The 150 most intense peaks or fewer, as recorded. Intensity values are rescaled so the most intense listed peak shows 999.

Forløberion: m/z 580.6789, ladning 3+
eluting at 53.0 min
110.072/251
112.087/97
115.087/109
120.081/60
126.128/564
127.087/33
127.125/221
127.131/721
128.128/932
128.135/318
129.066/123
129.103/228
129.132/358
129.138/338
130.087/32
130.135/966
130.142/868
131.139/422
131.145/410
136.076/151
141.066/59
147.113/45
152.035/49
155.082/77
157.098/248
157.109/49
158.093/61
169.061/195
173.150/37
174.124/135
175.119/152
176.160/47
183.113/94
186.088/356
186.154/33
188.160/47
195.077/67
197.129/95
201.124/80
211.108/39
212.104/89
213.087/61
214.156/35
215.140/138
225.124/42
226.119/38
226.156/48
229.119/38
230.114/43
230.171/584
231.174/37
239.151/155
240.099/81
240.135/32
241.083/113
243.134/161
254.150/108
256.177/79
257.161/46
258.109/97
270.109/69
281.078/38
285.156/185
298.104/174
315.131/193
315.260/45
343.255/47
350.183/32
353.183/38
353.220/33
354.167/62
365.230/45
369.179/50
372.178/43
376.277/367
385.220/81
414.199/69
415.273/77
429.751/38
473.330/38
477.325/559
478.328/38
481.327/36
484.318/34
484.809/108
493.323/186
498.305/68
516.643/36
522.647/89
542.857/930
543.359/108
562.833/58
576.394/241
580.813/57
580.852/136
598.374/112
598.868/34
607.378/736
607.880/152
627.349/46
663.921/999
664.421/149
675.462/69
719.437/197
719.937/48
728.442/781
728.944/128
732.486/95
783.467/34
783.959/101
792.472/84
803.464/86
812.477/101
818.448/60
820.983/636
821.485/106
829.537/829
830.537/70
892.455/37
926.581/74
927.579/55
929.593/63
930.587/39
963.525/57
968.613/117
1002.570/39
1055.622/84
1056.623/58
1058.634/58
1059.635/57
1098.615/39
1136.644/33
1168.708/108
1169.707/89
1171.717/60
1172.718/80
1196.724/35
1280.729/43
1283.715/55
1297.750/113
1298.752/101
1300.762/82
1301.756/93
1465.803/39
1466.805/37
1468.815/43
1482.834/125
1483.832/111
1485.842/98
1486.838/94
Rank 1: VGQEIEVRPGVVTK(tmt)
Est. probability: 99%
Modified residues: a TMT 6/10/11-plex tag on K14
Elemental formula: C74[13C]4H135N20[15N]O23
Calculated monoisotopic mass: 1739.0144 Da
Error: +0.3 ppm
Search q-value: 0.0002
Source protein: Eukaryotic translation initiation factor 2 subunit 3 (eIF2gamma, Q24208)
Location: 289-302
Measured neutral mass: 1739.015 Da
Order not shown by the fragments: none
Peak identities:
112.087 immonium R-NH3
126.128 tag reporter
127.087 PG-CO internal
127.125 tag reporter
127.131 tag reporter
128.128 tag reporter
128.135 tag reporter
129.132 tag reporter
129.138 tag reporter
130.135 tag reporter
130.142 tag reporter
131.139 tag reporter
131.145 tag reporter
155.082 PG internal
157.098 b2
158.093 GQ-CO internal
183.113 VT-H2O internal
186.088 GQ internal
201.124 VT internal
211.108 EV-H2O internal
215.140 EI-CO internal
225.124 EI-H2O internal
229.119 EV internal
230.114 QE-CO internal
230.171 tag ion
231.174 tag ion 13C
240.099 QE-H2O internal
243.134 EI internal
254.150 PGV internal
256.177 VR internal
257.161 a3
258.109 QE internal
285.156 b3
315.131 GQE internal
353.220 PGVV internal
354.167 EIE-H2O internal
372.178 EIE internal
376.277 y1
385.220 EVR internal
414.199 b4
415.273 y6^2
477.325 y2
478.328 y2 13C
484.318 y7-H2O^2
484.809 y7-NH3^2
493.323 y7^2
498.305 IEVR internal
542.857 y8^2
543.359 y8^2 13C
576.394 y3
598.374 y9-H2O^2
598.868 y9-NH3^2
607.378 y9^2
607.880 y9^2 13C
663.921 y10^2
664.421 y10^2 13C
675.462 y4
719.437 y11-H2O^2
719.937 y11-H2O^2 13C
728.442 y11^2
728.944 y11^2 13C
732.486 y5
783.467 y12-H2O^2
783.959 y12-NH3^2
792.472 y12^2
820.983 y13^2
821.485 y13^2 13C
829.537 y6
830.537 y6 13C
968.613 y7-NH3
1196.724 y9-NH3

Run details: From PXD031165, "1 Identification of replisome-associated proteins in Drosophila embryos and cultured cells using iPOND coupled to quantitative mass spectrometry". The specimen is from Drosophila melanogaster. Protease for the digest: trypsin. Peptides were fragmented with HCD.